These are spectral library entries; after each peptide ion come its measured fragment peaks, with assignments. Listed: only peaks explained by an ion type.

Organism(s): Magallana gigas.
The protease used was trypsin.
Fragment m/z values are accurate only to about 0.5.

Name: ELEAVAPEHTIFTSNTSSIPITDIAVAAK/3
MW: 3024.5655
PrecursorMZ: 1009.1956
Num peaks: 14
788.52 3 y8
871.07 19 b16(2+)
998.57 100 y10
999.57 39 y10 iso1
1111.80 6 y11
1112.69 4 y11 iso1
1190.55 4 b11
1242.78 5 y24(2+)
1285.69 8 y13
1286.74 5 y13 iso1
1337.68 2 b12
1338.75 1 b12 iso1
1438.85 3 b13
1439.97 2 b13 iso1
Reliability: 99%

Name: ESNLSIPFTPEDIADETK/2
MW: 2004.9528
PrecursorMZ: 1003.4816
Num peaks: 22
426.29 2 b4-H2O
513.20 3 b5-H2O
563.28 2 y5
626.32 26 b6-H2O
644.28 11 b6
645.34 6 b6 iso1
791.41 58 y7
792.45 20 y7 iso1
888.45 3 b8
971.53 4 b9-H2O
989.54 2 b9
994.53 11 p-H2O(2+)
1017.40 10 y9
1018.40 3 y9 iso1
1118.52 4 y10
1119.48 3 y10 iso1
1362.64 100 y12
1363.62 60 y12 iso1
1475.72 4 y13
1476.70 3 y13 iso1
1562.81 4 y14
1563.82 2 y14 iso1
Reliability: 99%

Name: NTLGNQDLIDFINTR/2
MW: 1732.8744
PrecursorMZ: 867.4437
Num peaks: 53
311.22 4 b3-H2O
390.28 28 y3
503.28 22 y4
610.35 5 b6-H2O
611.33 9 b6-NH3
628.41 5 b6
650.39 40 y5
651.43 6 y5 iso1
726.32 8 b7-NH3
727.40 4 b7-NH3 iso1
743.27 8 b7
744.17 4 b7 iso1
747.45 5 y6-H2O
748.38 7 y6-NH3
760.03 61 y13(2+)
765.42 100 y6
766.39 23 y6 iso1
801.59 9 y14-H2O(2+)
839.43 20 b8-NH3
840.53 9 b8-NH3 iso1
858.52 23 p-H2O(2+)
878.48 33 y7
879.45 10 y7 iso1
951.51 9 b9-H2O
952.46 28 b9-NH3
953.47 5 b9-NH3 iso1
969.41 15 b9
970.47 5 b9 iso1
991.53 18 y8
992.54 9 y8 iso1
1066.54 4 b10-H2O
1067.52 4 b10-NH3
1084.44 13 b10
1085.52 5 b10 iso1
1106.56 37 y9
1107.54 13 y9 iso1
1214.53 6 b11-NH3
1215.71 4 b11-NH3 iso1
1231.57 5 b11
1234.55 13 y10
1235.58 6 y10 iso1
1326.68 7 b12-H2O
1327.60 10 b12-NH3
1328.68 3 b12-NH3 iso1
1344.65 16 b12
1345.65 7 b12 iso1
1348.65 10 y11
1349.71 4 y11 iso1
1388.68 4 y12-NH3
1405.65 34 y12
1406.67 19 y12 iso1
1458.62 5 b13
1518.70 4 y13
Reliability: 99%

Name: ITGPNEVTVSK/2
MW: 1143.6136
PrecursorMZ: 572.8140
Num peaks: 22
187.08 5 a2
215.12 13 b2
234.25 5 y2
254.23 4 b3-H2O
434.37 13 y4
435.32 2 y4 iso1
437.44 11 y8(2+)
465.92 100 y9(2+)
516.38 62 y10(2+)
533.33 11 y5
534.29 1 y5 iso1
563.86 73 p-H2O(2+)
612.31 2 b6
662.37 5 y6
711.31 3 b7
776.56 4 y7
873.46 12 y8
874.55 2 y8 iso1
911.44 4 b9
930.48 100 y9
931.45 66 y9 iso1
1031.49 10 y10
Reliability: 99%